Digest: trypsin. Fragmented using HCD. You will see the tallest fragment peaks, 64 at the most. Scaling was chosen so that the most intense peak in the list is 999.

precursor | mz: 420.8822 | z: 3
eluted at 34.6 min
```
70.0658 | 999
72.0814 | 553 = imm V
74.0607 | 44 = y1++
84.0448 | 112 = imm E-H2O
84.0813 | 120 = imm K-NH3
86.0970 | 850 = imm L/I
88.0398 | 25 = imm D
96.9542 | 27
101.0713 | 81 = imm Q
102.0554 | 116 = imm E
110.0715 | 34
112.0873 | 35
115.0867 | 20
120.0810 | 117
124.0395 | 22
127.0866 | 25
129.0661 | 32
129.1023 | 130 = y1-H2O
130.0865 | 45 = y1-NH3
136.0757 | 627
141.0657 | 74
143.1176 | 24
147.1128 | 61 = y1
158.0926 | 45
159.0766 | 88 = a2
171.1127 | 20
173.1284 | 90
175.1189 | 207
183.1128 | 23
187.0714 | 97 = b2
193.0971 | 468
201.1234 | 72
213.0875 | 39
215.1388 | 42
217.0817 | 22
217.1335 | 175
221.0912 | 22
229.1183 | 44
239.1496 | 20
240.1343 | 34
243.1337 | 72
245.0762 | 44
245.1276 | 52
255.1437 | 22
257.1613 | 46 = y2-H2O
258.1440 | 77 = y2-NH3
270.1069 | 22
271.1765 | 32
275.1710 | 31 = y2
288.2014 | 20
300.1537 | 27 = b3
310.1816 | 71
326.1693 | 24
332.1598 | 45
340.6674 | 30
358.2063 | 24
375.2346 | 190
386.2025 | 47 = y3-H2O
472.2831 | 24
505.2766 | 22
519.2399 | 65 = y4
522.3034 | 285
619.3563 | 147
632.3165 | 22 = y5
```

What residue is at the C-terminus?
It is lysine (K).

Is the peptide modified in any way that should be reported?
The answer is no.

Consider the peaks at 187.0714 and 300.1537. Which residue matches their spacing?
Difference 113.0823, in line with leucine or isoleucine (L/I) (residue mass 113.0841).

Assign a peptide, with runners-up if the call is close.
* GELETVLDEQK	very strong, 98%